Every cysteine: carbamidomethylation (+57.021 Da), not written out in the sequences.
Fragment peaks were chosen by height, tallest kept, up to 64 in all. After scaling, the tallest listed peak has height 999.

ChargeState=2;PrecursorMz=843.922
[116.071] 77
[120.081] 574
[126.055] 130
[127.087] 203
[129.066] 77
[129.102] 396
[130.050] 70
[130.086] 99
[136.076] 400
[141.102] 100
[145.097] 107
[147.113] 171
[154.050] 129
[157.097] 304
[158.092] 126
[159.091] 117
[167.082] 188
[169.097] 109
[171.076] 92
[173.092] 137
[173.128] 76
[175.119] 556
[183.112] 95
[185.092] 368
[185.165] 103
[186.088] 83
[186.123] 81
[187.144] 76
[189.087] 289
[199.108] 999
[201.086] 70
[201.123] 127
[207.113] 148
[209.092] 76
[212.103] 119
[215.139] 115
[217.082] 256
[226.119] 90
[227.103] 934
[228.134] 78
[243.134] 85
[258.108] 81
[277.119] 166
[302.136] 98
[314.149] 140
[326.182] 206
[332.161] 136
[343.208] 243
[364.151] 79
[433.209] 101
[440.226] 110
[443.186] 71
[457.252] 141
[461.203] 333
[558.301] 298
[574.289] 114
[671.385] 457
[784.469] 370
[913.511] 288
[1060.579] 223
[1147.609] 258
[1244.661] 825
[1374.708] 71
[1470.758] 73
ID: SEPEPSFEILTNPAR (confidence 99%)
Elemental formula: C74H115N19O26
Explained intensity: 73%
Backbone bonds with an ion: 11 of 14
Assignments: 175.119 = y_1 +R, 343.208 = y_3 +PA, 457.252 = y_4 +N, 558.301 = y_5 +T, 671.385 = y_6 +L, 784.469 = y_7 +I, 913.511 = y_8 +E, 1060.579 = y_9 +F, 1147.609 = y_10 +S, 1244.661 = y_11 +P, 1470.758 = y_13 +PE, 217.082 = b_2 +SE, 158.092 = y_1-NH3, 326.182 = y_3-NH3, 440.226 = y_4-NH3, 189.087 = a_2, 141.102 = int(PA-CO), 157.097 = int(PS-CO), 167.082 = int(PS-H2O), 169.097 = int(PA), 185.092 = int(PS), 187.144 = int(LT-CO), 199.108 = int(EP-CO), 209.092 = int(EP-H2O), 212.103 = int(NP), 215.139 = int(LT), 227.103 = int(EP), 243.134 = int(EI), 277.119 = int(FE), 314.149 = int(PSF-H2O), 332.161 = int(PSF), 364.151 = int(SFE), 461.203 = int(EPSF), 574.289 = int(PSFEI), 120.081 = immonium F

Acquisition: The proteins underwent trypsin digestion. Acquired with HCD fragmentation.